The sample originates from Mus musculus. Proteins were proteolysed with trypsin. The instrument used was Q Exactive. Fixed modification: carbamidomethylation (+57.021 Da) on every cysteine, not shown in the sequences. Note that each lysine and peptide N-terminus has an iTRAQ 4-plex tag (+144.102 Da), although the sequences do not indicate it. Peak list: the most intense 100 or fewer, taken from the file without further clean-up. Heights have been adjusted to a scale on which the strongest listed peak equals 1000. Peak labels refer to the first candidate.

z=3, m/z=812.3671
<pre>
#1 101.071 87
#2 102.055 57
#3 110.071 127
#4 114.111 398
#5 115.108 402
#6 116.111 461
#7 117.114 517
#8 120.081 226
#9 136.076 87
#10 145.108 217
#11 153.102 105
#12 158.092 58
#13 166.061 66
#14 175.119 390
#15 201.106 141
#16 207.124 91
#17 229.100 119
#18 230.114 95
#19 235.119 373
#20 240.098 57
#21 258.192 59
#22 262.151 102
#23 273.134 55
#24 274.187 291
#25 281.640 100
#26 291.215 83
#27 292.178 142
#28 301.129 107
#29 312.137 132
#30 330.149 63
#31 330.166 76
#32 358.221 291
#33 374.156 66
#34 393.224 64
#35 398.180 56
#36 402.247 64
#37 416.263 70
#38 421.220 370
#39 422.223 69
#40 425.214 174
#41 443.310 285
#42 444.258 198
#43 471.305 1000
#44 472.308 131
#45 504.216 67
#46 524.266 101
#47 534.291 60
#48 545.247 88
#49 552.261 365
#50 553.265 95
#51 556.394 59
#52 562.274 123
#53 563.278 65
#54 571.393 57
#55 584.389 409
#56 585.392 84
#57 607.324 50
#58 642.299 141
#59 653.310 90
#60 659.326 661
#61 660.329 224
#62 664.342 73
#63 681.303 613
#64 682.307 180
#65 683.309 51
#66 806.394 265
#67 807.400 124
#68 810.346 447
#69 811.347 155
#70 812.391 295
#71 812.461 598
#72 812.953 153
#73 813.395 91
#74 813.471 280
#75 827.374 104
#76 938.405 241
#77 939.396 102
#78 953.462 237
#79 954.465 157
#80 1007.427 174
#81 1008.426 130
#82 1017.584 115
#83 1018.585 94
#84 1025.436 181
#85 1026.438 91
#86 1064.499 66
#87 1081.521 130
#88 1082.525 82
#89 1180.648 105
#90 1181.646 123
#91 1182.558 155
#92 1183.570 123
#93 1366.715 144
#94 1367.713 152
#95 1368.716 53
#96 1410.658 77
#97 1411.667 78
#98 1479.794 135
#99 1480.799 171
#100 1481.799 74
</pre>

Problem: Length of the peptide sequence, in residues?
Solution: Residue count: 18.

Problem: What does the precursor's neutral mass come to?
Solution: 2434.079 Da, which is the difference m/z − 1.00728 multiplied by 3.

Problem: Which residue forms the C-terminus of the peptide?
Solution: Arginine, symbol R.

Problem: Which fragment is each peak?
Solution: Q immonium 101.071, E immonium 102.055, H immonium 110.071, reporter 114.111, reporter 115.108, reporter 116.111, reporter 117.114, F immonium 120.081, Y immonium 136.076, whole tag 145.108, y1-NH3 158.092, y1 175.119, int. PM-CO 201.106, int. PH-CO 207.124, int. PM 229.100, int. TQ 230.114, int. PH 235.119, y2 262.151, int. HY-CO 273.134, y4 2+ 281.640, b1 292.178, int. HY 301.129, int. PMT-H2O 312.137, int. PMT 330.149, y5 2+ 330.166, a2 393.224, int. PHY 398.180, b2 421.220, b2 isotope 422.223, y3 425.214, a3 524.266, y4-NH3 545.247, b3 552.261, b3 isotope 553.265, y4 562.274, y4 isotope 563.278, y5-NH3 642.299, a4 653.310, y5 659.326, y5 isotope 660.329, b4 681.303, b4 isotope 682.307, b4 2nd isotope 683.309, y6 806.394, y6 isotope 807.400, b5 810.346, b5 isotope 811.347, b6 938.405, y7 953.462, y7 isotope 954.465, b7-H2O 1007.427, b7-H2O isotope 1008.426, b7 1025.436, b7 isotope 1026.438, y8-NH3 1064.499, y8 1081.521, y8 isotope 1082.525, y9 1182.558, y9 isotope 1183.570, y11 1410.658, y11 isotope 1411.667

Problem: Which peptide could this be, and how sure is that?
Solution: FEMEEQSPMTQFFPHYSR (firm)

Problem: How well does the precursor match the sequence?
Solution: The computed m/z is 812.3687; the error is therefore -2.0 ppm.

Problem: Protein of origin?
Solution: Insulin-like peptide INSL6 (Insl6, Q9QY05), residues 53 to 70.

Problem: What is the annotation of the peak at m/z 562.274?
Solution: m/z 562.274 is identified as y4, representing the last 4 residues (HYSR), charge 1+.

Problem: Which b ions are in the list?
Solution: b1, b2, b3, b4, b5, b6 and b7.